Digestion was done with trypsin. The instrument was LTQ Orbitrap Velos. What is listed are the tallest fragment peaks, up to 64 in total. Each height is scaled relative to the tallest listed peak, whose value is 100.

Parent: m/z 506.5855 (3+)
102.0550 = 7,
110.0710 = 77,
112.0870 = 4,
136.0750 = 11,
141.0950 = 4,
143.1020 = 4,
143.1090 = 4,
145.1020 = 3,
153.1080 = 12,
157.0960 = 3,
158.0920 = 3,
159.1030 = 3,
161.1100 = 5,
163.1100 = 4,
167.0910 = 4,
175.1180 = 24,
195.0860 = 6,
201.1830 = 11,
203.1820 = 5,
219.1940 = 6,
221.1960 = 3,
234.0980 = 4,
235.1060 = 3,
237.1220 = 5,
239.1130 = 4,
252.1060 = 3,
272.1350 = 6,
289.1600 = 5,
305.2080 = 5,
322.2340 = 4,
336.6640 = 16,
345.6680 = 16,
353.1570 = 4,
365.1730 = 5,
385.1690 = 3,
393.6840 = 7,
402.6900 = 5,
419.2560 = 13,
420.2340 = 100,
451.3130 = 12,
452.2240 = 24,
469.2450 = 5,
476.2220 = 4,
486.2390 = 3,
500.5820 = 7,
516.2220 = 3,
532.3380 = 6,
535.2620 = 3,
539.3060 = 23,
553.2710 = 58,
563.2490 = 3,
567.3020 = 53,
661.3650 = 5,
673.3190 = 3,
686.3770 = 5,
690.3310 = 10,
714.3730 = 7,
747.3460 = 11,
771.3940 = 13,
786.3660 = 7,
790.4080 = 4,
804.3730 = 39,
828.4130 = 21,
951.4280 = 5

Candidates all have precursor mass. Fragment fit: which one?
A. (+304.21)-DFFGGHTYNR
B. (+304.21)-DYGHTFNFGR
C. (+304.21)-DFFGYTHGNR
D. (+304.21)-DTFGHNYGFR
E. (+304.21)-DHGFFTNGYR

The answer is A.

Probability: 0.99
Labelled peaks:
y1 175.1180
y2 289.1600
y3 452.2240
y4 553.2710
y5 690.3310
y5(2+) 345.6680
y6 747.3460
y7 804.3730
y7(2+) 402.6900
y8 951.4280
y8(2+) 476.2220
b1 420.2340
b2 567.3020
b3 714.3730
b4 771.3940
b5 828.4130
y1-NH3 158.0920
y2-NH3 272.1350
y4-H2O 535.2620
y5-H2O(2+) 336.6640
y6-H2O(2+) 365.1730
y7-H2O 786.3660
y7-H2O(2+) 393.6840
a2 539.3060
a3 686.3770
precursor-H2O(3+) 500.5820
int. GH-CO 167.0910
int. GH 195.0860
int. HT 239.1130
int. GGH 252.1060
int. GGHT 353.1570
immonium H 110.0710
immonium R-NH3 112.0870
immonium Y 136.0750